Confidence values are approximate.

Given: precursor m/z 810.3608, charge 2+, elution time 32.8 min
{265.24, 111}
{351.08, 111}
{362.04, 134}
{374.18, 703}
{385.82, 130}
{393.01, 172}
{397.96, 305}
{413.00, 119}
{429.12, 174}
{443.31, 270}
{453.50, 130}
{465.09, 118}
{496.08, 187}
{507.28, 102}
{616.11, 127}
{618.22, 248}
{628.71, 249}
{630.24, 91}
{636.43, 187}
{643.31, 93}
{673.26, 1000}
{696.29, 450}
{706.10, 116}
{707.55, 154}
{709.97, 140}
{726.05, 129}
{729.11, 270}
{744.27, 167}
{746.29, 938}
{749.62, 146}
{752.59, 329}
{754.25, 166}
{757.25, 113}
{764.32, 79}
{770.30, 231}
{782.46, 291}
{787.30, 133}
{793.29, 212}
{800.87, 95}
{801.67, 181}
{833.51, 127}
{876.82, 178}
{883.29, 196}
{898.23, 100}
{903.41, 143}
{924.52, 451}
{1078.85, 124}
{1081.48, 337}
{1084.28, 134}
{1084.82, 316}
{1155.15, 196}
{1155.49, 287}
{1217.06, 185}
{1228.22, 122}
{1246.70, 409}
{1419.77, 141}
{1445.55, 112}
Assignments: 374.18 y4 | 673.26 y7 | 787.30 y8 | 924.52 y9 | 1084.82 y10 | 1155.49 y11 | 628.71 y12 2+ | 1419.77 y13 | 465.09 b4 | 696.29 b6 | 833.51 b7 | 1246.70 b11 | 1445.55 b14 | 770.30 y8-NH3 | 801.67 p-H2O 2+
Potential peptides:
  SLYTAC[Carbamidomethyl]HNPSDGAAR (prob. 99%)
Molecular formula: C66H102N22O24S; Explained intensity: 39%; Cleavages seen: 9 of 14; Source protein: Alcohol dehydrogenase 4 (AB1Y20_022917, A0AB34JDT8); Location: 226-240; Observed mass: 1618.707 Da

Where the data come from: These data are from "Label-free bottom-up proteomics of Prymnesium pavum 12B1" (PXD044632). The origin of the sample is Prymnesium parvum. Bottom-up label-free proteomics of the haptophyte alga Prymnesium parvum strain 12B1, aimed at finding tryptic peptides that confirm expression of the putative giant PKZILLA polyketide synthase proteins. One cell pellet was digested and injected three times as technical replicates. Experimental condition: strain: 12B1; material: lyophilized cell pellet; extract: tryptic peptides (urea/SDS lysate). Cleaved with trypsin. Run on Orbitrap Fusion, fragmented with CID. Fragment m/z values are accurate only to about 0.5.